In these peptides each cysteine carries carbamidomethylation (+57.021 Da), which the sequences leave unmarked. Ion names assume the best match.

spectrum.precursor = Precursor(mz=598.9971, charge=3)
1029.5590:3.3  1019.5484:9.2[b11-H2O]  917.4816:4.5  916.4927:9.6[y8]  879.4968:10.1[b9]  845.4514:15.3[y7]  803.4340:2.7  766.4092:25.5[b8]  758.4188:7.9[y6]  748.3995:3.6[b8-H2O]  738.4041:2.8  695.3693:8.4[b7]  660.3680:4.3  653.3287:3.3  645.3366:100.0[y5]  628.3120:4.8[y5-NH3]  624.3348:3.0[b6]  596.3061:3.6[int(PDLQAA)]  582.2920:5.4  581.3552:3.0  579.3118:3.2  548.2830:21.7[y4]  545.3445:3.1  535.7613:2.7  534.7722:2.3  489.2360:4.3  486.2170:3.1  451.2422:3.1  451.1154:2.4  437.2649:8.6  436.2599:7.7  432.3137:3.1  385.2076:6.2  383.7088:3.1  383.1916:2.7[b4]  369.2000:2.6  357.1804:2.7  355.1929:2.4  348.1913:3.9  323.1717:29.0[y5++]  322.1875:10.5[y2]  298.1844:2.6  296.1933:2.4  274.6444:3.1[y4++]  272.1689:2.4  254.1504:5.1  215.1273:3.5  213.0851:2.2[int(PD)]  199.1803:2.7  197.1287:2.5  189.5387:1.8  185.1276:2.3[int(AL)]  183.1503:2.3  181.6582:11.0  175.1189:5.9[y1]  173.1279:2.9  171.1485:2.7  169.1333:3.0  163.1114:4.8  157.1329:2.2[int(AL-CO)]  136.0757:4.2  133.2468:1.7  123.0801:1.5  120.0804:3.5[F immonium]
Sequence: LGPDLQAALASLPPEFR (99%)
Formula: C82H131N21O24
Calculated monoisotopic mass: 1793.9676 Da
Matched intensity: 65%
Bonds covered: 11 of 16
From protein: ECF RNA polymerase sigma factor SigE (sigE, P9WGG7)
Position in protein: 182-198
Measured neutral mass: 1793.969 Da

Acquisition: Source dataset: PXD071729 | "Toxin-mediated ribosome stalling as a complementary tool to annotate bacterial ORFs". The sample comes from Mycobacterium tuberculosis H37Rv. Digestion: trypsin. The data come from Orbitrap Eclipse.